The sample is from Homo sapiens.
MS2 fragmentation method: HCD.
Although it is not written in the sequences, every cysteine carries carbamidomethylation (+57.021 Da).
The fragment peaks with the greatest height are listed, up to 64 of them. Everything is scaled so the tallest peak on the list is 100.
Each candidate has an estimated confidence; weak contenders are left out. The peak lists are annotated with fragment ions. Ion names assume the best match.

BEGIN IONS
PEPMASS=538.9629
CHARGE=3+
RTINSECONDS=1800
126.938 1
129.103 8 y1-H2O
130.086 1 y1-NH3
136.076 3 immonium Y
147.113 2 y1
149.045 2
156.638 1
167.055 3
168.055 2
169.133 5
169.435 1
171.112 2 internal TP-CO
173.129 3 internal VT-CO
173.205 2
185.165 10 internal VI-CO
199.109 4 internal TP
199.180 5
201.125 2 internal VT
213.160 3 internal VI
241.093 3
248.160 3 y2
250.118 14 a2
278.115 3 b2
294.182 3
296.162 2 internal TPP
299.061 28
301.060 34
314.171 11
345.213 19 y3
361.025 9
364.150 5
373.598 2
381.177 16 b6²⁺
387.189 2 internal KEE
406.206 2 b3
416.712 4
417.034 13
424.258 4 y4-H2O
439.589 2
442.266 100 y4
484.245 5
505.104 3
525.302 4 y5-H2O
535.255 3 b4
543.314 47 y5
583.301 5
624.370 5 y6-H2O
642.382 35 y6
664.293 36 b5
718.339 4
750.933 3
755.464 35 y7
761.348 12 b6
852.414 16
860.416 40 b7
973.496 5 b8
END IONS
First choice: NYKEEPVIVTPPTK (99%)
PTMs: none | Elemental formula: C74H119N17O23 | Calculated mass: 1613.8665 Da | Precursor error: +0.2 ppm | Bond coverage: 12 of 13 | Organism: Homo sapiens | Observed mass: 1613.867 Da | Stretches of unproven order: N1-Y2